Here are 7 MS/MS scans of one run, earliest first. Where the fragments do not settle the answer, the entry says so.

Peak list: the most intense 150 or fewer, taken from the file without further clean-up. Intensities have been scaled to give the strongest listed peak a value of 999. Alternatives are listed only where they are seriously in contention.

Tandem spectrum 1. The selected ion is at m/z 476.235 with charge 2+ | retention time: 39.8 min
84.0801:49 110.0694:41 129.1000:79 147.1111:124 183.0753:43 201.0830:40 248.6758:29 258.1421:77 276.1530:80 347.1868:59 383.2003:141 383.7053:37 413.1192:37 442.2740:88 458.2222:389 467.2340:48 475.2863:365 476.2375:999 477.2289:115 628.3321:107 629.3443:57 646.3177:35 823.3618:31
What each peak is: no assignments
Plausible peptides: unknown

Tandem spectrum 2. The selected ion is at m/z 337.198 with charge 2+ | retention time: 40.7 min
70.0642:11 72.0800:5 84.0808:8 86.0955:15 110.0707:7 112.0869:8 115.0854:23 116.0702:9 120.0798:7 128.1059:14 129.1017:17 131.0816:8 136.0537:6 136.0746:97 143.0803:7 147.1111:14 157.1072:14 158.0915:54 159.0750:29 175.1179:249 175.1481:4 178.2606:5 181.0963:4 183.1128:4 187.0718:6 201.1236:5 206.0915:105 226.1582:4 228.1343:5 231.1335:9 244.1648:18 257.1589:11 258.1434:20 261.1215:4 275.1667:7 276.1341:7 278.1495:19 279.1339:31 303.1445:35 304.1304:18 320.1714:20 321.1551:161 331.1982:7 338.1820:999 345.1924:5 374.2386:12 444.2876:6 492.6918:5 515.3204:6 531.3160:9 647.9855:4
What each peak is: y1 at 147.1111; y2 at 244.1648; y3 at 331.1982; y4 at 444.2876; y5 at 531.3160; b2 at 143.0803; y1-H2O at 129.1017; y5-H2O++ at 257.1589; a2 at 115.0854; Imm-P at 70.0642; Imm-K-NH3 at 84.0808; Imm-L/I at 86.0955
Plausible peptides: {"AASLSPK": "75%"}

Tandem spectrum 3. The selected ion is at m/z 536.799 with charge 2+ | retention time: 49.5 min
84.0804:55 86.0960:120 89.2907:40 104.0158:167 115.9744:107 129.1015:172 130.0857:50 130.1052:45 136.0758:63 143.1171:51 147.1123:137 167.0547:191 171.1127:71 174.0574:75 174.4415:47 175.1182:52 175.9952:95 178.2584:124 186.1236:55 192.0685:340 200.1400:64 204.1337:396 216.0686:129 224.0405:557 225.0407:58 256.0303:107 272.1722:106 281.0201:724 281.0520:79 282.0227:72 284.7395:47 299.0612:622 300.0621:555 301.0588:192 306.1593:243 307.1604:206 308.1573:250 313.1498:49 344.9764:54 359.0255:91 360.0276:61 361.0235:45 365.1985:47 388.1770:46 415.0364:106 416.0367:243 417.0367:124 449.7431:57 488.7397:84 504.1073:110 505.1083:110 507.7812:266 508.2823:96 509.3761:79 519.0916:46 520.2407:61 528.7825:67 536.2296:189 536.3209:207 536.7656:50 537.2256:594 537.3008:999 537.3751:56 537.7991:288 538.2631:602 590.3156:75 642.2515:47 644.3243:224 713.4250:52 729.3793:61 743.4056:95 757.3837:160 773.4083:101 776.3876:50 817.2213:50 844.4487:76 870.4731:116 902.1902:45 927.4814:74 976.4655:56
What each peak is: no assignments
Plausible peptides: none found

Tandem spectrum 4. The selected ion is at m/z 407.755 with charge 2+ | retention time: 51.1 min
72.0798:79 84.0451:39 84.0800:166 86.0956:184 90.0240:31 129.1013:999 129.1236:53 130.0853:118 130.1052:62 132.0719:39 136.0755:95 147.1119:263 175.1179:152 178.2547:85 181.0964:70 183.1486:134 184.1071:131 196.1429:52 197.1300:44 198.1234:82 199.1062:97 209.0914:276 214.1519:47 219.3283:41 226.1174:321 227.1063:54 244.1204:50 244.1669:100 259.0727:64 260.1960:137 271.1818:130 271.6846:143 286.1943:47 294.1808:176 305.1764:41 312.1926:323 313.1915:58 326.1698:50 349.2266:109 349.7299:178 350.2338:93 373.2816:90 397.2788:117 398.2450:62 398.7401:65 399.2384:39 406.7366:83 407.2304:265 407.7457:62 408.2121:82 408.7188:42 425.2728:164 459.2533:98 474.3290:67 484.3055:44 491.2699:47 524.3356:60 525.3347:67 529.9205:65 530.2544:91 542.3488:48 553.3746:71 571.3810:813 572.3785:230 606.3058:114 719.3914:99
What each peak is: y1 at 147.1119; y2 at 260.1960; y3 at 373.2816; y4 at 474.3290; y5 at 571.3810; y5++ at 286.1943; y1-H2O at 129.1013; y1-NH3 at 130.0853; y5-H2O at 553.3746; b2-H2O at 226.1174; b2-NH3 at 227.1063; a3 at 313.1915; internal PTL-H2O at 294.1808; internal PTL at 312.1926; internal PTLI at 425.2728; Imm-K-NH3 at 84.0800; Imm-L/I at 86.0956; y1-H2O iso1 at 130.1052
Plausible peptides: {"DKPTLIK": "90%"}
Backbone bonds with an ion: 5 of 6

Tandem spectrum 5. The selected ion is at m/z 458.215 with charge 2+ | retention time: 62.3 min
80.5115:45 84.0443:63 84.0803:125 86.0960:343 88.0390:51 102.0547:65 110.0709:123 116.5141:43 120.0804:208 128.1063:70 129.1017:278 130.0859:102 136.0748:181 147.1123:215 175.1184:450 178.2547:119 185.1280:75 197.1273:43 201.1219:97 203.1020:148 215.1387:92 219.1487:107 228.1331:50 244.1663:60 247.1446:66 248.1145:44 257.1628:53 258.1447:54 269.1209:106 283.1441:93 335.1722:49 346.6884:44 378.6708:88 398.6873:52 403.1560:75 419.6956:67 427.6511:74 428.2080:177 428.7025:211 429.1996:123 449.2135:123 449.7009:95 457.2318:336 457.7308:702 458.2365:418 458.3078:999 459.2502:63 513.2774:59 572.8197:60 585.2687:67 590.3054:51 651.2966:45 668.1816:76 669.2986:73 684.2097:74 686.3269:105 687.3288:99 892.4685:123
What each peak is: no assignments
Plausible peptides: not identified

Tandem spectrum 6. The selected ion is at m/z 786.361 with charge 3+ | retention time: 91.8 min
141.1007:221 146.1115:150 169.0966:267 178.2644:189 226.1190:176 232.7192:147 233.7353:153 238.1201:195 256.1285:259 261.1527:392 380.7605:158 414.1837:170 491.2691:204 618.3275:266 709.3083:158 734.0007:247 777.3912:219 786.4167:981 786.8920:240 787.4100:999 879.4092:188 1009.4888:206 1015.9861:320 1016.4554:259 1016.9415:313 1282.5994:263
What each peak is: no assignments
Plausible peptides: no reliable match

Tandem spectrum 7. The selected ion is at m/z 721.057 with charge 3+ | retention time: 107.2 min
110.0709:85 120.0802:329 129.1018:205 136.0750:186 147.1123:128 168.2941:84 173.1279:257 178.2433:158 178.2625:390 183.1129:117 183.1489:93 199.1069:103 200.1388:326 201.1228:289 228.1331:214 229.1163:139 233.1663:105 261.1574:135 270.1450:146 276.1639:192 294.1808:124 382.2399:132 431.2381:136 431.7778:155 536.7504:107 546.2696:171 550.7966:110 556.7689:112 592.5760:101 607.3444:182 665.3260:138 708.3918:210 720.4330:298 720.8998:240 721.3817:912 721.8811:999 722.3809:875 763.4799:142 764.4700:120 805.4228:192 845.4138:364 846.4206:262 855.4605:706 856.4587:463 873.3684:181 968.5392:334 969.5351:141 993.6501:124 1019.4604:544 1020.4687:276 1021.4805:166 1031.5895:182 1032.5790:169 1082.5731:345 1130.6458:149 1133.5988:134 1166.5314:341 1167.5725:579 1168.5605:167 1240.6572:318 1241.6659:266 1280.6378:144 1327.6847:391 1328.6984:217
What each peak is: no assignments
Plausible peptides: no reliable match

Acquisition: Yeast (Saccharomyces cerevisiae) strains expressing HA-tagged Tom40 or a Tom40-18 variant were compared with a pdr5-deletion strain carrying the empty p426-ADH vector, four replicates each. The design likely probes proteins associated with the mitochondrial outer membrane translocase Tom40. Sample details: organism: Saccharomyces cerevisiae. Enzyme used for proteolysis: trypsin. Frag. method: HCD.